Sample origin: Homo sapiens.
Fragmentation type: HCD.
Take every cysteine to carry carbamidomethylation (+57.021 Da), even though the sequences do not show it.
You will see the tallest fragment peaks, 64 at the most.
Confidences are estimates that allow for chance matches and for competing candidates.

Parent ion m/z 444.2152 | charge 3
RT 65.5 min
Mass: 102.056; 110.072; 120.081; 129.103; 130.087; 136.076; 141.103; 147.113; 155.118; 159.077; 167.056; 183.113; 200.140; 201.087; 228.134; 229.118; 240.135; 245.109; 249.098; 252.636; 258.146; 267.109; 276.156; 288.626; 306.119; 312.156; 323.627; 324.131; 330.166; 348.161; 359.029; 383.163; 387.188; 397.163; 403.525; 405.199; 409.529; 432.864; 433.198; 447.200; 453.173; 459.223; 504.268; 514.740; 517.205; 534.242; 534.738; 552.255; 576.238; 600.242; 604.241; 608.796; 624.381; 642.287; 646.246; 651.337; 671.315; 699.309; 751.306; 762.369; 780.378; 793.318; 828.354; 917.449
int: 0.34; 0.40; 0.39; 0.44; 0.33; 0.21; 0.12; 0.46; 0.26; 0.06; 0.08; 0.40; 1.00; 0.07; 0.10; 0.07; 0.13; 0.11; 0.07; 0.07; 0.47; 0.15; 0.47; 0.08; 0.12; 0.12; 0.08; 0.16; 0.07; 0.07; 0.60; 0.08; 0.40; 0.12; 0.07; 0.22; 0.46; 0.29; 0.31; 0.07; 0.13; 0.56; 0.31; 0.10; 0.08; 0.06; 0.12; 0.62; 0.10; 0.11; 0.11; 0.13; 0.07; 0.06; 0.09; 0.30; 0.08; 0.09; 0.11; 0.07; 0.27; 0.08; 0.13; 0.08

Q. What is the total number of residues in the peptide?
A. The peptide has 11 residues.

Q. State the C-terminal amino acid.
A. Lysine (K)

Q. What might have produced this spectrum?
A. NLGEHEFVEEK [high, 99%]

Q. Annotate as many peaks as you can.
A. 102.056 = Imm-E, 110.072 = Imm-H, 120.081 = Imm-F, 129.103 = y1-H2O, 130.087 = y1-NH3, 147.113 = y1, 200.140 = a2, 228.134 = b2, 229.118 = VE internal, 249.098 = EH-H2O internal, 252.636 = y4^2, 258.146 = y2-H2O, 267.109 = EH internal, 276.156 = y2, 306.119 = GEH-H2O internal, 324.131 = GEH internal, 387.188 = y3-H2O, 405.199 = y3, 453.173 = GEHE internal, 459.223 = y7^2, 504.268 = y4, 514.740 = y8-H2O^2, 552.255 = y9^2, 608.796 = y10^2, 651.337 = y5, 762.369 = y6-H2O, 780.378 = y6

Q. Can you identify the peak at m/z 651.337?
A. It is y5 at m/z 651.337: the last 5 residues (FVEEK), charge 1+.